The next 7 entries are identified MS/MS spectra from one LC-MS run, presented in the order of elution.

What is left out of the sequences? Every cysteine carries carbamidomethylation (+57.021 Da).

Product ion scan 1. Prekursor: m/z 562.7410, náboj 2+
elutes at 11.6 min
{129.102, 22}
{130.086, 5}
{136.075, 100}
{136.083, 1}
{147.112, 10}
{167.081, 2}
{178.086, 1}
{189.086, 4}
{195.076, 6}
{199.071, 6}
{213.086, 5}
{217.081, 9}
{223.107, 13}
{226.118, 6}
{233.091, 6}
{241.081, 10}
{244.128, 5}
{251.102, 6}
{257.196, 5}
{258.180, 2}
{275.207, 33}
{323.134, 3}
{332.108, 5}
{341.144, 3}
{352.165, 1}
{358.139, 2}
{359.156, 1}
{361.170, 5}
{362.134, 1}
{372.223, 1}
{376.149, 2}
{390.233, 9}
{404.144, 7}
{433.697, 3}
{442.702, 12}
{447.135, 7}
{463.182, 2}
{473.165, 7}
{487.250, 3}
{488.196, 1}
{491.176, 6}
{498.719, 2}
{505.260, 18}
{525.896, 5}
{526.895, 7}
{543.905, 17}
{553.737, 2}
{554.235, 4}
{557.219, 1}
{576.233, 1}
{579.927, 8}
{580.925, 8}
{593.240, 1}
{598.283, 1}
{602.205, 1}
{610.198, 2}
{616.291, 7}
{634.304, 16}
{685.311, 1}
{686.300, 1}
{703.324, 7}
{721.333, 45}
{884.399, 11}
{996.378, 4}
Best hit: (pyro)-QEYSEDDKK (99%)
Matched peaks: 129.102: y1-H2O; 130.086: y1-NH3; 136.075: imm(Y); 147.112: y1; 189.086: int(SE-CO); 199.071: int(SE-H2O); 213.086: a2; 217.081: int(SE); 223.107: int(YS-CO); 233.091: int(YS-H2O); 241.081: b2; 244.128: y4-H2O²⁺; 251.102: int(YS); 257.196: y2-H2O; 258.180: y2-NH3; 275.207: y2; 332.108: int(SED); 352.165: y6-H2O²⁺; 359.156: int(DDK); 361.170: y6²⁺; 372.223: y3-H2O; 376.149: a3; 390.233: y3; 404.144: b3; 433.697: y7-H2O²⁺; 442.702: y7²⁺; 447.135: int(SEDD); 463.182: a4; 473.165: b4-H2O; 487.250: y4-H2O; 488.196: int(EDDK); 491.176: b4; 505.260: y4; 553.737: precursor-H2O²⁺; 602.205: b5-H2O; 616.291: y5-H2O; 634.304: y5; 703.324: y6-H2O; 721.333: y6; 884.399: y7

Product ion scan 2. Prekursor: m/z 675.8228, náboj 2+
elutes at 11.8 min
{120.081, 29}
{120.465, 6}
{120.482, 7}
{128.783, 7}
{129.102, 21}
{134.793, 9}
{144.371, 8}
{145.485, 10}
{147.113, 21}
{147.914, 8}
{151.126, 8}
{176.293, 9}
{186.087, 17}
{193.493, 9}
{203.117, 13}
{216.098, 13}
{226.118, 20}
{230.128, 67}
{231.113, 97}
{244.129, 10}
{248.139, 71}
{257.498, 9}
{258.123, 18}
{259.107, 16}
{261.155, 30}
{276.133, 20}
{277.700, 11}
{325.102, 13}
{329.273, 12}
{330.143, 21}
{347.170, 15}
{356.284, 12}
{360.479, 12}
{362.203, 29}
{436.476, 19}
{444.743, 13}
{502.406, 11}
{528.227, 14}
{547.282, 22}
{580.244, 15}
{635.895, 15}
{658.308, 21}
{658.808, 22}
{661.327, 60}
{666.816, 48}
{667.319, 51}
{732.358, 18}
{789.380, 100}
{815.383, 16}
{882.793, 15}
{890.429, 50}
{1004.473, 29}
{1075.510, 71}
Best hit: QFANTGANGQTNK (99%)
Matched peaks: 120.081: imm(F); 129.102: y1-H2O; 147.113: y1; 186.087: int(AN); 216.098: int(NT); 244.129: y2-NH3; 248.139: a2; 258.123: b2-H2O; 259.107: b2-NH3; 261.155: y2; 276.133: b2; 330.143: b3-NH3; 347.170: b3; 362.203: y3; 547.282: y5; 661.327: y6; 666.816: precursor-H2O²⁺; 667.319: precursor-H2O²⁺ isotope; 732.358: y7; 789.380: y8; 890.429: y9; 1004.473: y10; 1075.510: y11

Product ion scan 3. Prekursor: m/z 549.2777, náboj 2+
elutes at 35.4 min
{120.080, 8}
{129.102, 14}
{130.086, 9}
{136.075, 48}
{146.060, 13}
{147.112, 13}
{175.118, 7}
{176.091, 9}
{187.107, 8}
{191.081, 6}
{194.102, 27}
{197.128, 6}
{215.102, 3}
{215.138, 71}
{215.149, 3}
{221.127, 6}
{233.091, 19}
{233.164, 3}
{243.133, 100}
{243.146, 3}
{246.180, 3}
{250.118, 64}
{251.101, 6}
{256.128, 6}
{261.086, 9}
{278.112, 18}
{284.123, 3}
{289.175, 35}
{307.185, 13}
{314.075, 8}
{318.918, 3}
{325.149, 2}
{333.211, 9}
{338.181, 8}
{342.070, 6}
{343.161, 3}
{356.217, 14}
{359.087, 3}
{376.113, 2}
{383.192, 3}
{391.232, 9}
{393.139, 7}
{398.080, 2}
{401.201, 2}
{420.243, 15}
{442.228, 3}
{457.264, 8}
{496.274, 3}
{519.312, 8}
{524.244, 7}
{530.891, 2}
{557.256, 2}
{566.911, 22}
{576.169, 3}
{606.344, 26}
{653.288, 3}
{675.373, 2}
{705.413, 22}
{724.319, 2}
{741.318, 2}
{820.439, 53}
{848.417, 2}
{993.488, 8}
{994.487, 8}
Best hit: NYDVSVSSVK (99%)
Matched peaks: 129.102: y1-H2O; 130.086: y1-NH3; 136.075: imm(Y); 147.112: y1; 246.180: y2; 250.118: a2; 261.086: b2-NH3; 278.112: b2; 333.211: y3; 376.113: b3-NH3; 393.139: b3; 401.201: int(DVSV); 420.243: y4; 519.312: y5; 606.344: y6; 705.413: y7; 820.439: y8

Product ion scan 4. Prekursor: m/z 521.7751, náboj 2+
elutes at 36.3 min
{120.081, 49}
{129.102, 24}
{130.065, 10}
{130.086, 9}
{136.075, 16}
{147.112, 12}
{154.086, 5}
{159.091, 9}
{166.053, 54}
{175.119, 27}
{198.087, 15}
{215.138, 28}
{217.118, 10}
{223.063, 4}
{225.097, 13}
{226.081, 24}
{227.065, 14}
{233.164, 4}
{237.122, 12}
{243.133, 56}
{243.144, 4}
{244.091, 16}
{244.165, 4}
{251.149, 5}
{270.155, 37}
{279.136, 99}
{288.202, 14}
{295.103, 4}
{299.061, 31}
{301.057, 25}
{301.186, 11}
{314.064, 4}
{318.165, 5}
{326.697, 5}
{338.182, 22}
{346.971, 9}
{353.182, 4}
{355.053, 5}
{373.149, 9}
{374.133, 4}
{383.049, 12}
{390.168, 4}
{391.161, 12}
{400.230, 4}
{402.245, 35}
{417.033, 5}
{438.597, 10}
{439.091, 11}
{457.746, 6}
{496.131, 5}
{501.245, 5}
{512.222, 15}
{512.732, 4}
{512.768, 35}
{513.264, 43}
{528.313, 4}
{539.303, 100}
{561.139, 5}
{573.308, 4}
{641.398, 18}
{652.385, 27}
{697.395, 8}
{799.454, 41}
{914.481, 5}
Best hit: QDFIHNLR (99%)
Matched peaks: 120.081: imm(F); 175.119: y1; 226.081: b2-H2O; 227.065: b2-NH3; 244.091: b2; 251.149: int(IH); 270.155: y4²⁺; 288.202: y2; 326.697: y5²⁺; 373.149: b3-H2O; 374.133: b3-NH3; 391.161: b3; 400.230: y6²⁺; 402.245: y3; 457.746: y7²⁺; 512.768: precursor-H2O²⁺; 513.264: precursor-NH3²⁺; 539.303: y4; 652.385: y5; 799.454: y6; 914.481: y7

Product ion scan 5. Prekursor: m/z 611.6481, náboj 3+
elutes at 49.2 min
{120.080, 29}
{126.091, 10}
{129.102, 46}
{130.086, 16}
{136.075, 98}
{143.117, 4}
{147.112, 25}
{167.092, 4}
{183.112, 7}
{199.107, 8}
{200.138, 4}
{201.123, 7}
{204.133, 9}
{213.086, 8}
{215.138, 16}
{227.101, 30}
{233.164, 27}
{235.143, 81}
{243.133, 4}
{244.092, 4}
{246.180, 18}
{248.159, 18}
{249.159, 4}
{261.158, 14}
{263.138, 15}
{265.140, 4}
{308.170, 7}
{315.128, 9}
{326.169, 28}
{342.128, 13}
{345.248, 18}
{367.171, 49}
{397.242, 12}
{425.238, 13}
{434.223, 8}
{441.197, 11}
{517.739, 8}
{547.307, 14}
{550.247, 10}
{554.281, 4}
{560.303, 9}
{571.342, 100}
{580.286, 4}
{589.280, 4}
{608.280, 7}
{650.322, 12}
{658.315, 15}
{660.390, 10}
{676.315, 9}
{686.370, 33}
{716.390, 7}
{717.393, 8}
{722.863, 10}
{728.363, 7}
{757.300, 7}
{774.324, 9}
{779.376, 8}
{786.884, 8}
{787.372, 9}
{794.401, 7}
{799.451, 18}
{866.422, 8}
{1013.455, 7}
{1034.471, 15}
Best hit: IFKDTEGNELDPEVVK (90%)
Matched peaks: 120.080: imm(F); 129.102: y1-H2O; 130.086: y1-NH3; 147.112: y1; 233.164: a2; 246.180: y2; 261.158: b2; 326.169: int(LDP); 342.128: int(DPE); 345.248: y3; 425.238: int(PEVV); 441.197: int(DPEV); 517.739: b9²⁺; 571.342: y5; 686.370: y6; 786.884: y14²⁺; 799.451: y7; 1034.471: b9

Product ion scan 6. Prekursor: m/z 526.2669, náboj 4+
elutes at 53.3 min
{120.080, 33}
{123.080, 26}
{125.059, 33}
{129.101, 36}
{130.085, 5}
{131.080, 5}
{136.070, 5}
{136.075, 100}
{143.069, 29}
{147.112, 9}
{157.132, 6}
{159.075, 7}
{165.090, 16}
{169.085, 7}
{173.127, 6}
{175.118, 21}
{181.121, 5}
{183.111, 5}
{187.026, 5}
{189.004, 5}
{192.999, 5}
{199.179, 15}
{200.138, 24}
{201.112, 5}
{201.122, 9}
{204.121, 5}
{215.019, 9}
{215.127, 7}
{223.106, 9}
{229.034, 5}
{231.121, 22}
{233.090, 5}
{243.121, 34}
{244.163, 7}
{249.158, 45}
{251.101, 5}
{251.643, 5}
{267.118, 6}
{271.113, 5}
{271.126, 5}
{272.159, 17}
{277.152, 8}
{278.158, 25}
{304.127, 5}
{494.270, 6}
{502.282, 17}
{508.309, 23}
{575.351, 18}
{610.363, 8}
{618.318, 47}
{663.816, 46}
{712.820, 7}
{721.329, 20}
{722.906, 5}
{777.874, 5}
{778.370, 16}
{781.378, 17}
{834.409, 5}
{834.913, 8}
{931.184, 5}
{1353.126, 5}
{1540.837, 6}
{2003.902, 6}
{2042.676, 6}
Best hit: IYSALIDGHCEILDNGRR (90%)
Matched peaks: 130.085: y3³⁺; 136.075: imm(Y); 175.118: y1; 249.158: a2; 251.643: y4²⁺; 272.159: int(SAL); 277.152: b2; 502.282: y4; 663.816: y11²⁺; 712.820: y12-NH3²⁺; 721.329: y12²⁺; 777.874: y13²⁺; 834.409: y14²⁺; 834.913: y14²⁺ isotope

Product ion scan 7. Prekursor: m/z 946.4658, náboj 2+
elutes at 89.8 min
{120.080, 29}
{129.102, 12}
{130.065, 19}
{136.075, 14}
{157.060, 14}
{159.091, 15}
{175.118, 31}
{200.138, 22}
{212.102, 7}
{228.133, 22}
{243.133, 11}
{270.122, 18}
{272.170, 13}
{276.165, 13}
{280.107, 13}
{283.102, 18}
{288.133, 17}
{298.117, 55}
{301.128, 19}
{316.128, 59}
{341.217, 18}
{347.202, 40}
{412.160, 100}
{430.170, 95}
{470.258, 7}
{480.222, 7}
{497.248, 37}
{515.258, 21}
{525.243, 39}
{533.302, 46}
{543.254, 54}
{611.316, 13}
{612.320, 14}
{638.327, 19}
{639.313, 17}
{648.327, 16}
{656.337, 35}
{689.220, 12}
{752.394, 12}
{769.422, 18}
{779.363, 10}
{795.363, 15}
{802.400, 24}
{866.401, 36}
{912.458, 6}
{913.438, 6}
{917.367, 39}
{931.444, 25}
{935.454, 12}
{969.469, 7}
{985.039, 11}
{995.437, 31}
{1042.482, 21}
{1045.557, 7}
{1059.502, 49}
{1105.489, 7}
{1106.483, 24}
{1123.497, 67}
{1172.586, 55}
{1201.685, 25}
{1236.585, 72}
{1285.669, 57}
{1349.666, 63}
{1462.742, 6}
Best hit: EWNILIQEAM(ox)DSVATR (99%)
Matched peaks: 159.091: imm(W); 175.118: y1; 200.138: int(NI-CO); 228.133: int(NI); 276.165: y2; 288.133: a2; 298.117: b2-H2O; 301.128: int(WN); 316.128: b2; 341.217: int(NIL); 347.202: y3; 412.160: b3-H2O; 430.170: b3; 515.258: a4; 525.243: b4-H2O; 533.302: y5; 543.254: b4; 638.327: b5-H2O; 639.313: b5-NH3; 648.327: y6; 656.337: b5; 752.394: b6-NH3; 769.422: b6; 795.363: y7; 802.400: y8-CH4SO; 866.401: y8; 931.444: y9-CH4SO; 995.437: y9; 1059.502: y10-CH4SO; 1105.489: y10-H2O; 1106.483: y10-NH3; 1123.497: y10; 1172.586: y11-CH4SO; 1236.585: y11; 1285.669: y12-CH4SO; 1349.666: y12; 1462.742: y13

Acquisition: Species: Saccharomyces cerevisiae. The sample: strain: BY4742 derivative; material: purified oligosaccharyltransferase complex; genotype: OST3 complex only (ost6 deletion, OST3 overexpression, OST4-1D4 tag); extract: tryptic peptides, EndoH deglycosylated. Peptides were generated by digestion with trypsin. The fragmentation method was HCD, and the measurements were made on Q Exactive.